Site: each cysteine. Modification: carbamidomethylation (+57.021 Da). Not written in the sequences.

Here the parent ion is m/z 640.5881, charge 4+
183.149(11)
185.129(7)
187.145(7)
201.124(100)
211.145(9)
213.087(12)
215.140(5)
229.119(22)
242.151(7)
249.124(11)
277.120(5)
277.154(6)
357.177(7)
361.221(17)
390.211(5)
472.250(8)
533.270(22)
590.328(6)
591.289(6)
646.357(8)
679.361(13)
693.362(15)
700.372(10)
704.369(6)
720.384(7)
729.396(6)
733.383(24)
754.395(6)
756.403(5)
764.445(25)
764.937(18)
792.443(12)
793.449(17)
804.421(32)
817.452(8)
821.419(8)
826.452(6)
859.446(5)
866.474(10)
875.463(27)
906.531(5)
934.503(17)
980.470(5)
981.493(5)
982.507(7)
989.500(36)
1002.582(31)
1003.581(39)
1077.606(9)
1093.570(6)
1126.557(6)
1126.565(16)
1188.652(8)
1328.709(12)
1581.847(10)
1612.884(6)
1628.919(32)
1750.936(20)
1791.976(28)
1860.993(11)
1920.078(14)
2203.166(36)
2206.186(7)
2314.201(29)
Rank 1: DIQPDIQHLLLFHNAASLGDVSR
Chance of being right: 0.99
Runners-up: none
Modified residues: none
Elemental formula: C113H179N33O35
Monoisotopic mass: 2558.3241 Da
Share of listed intensity explained: 45%
Bonds covered: 11 of 22
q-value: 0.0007
Organism: Danio rerio
Observed mass: 2558.323 Da
Interpreted peaks:
- y3 +VSR, 361.221
- y5 +GD, 533.270
- y6 +L, 646.357
- y7 +S, 733.383
- y8 +A, 804.421
- y9 +A, 875.463
- y10 +N, 989.500
- y11 +H, 1126.557
- y15, 1612.884
- y20, 2203.166
- b2 +DI, 229.119
- b3 +Q, 357.177
- y16-H2O 2+, 866.474
- y17-NH3, 1860.993
- y20-NH3 2+, 1093.570
- y21-NH3, 2314.201
- a2, 201.124
- internal-PD, 213.087
- internal-IQ, 242.151
- internal-PDIQH, 591.289

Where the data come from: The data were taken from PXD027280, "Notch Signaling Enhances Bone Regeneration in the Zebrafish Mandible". The sample under study is from Danio rerio. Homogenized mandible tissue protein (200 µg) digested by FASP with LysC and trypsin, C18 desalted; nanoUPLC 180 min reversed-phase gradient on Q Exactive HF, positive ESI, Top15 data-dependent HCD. Sample conditions: material: regenerating mandible tissue. Proteins were subjected to digestion with trypsin. The measurements were made on Q Exactive HF. Charge deconvolution was applied to those fragments whose charge was readable.